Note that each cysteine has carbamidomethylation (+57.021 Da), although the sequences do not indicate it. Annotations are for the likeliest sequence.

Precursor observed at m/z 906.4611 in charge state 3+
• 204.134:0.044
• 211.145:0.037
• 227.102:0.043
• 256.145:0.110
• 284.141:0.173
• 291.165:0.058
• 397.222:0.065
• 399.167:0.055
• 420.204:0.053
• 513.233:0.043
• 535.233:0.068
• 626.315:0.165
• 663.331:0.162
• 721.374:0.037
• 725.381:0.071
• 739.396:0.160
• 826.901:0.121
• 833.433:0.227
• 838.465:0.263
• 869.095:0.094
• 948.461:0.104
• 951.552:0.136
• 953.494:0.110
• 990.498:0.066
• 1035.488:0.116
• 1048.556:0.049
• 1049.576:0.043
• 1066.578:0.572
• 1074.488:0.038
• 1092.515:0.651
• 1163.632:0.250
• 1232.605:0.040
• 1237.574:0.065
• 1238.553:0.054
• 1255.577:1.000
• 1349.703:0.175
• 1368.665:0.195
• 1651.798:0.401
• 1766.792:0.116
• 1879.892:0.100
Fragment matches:
  204.134 y2
  291.165 y3
  420.204 y4
  535.233 y5
  663.331 y6
  833.433 y8
  948.461 y9
  1035.488 y10
  1092.515 y11
  1255.577 y12
  1368.665 y13
  1651.798 y15
  1766.792 y16
  1879.892 y17
  211.145 b2
  626.315 b6
  739.396 b7
  838.465 b8
  951.552 b9
  1066.578 b10
  1163.632 b11
  1349.703 b12
  1074.488 y11-H2O
  1237.574 y12-H2O
  1238.553 y12-NH3
  721.374 b7-H2O
  1048.556 b10-H2O
  227.102 internal PE
  256.145 internal PW-CO
  284.141 internal PW
  397.222 internal PWI
  399.167 internal DPW
  513.233 internal PEGTQ
Suggested sequence: LPEGTQIVIDPWIYGSDGIKDESGK
Conf.: 0.98
Molecular formula: C122H189N29O41
Calculated mass: 2716.3596 Da
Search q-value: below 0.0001
Protein: Amine oxidase (SMACR_08598, A0A8S8ZVK4)
Neutral mass: 2716.361 Da

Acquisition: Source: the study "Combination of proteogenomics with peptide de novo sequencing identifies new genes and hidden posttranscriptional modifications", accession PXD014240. The biological material was derived from Sordaria macrospora. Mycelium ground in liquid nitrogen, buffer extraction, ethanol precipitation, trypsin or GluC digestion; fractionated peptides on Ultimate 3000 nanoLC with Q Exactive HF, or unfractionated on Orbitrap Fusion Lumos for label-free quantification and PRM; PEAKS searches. Conditions of this sample: strain: R19027 (wild type); genotype: wild type; genome: PRJNA391581; material: mycelium; time: 7 days; medium: BMM liquid medium; method: trypsin digestion, pH 8. Digestion was done with trypsin.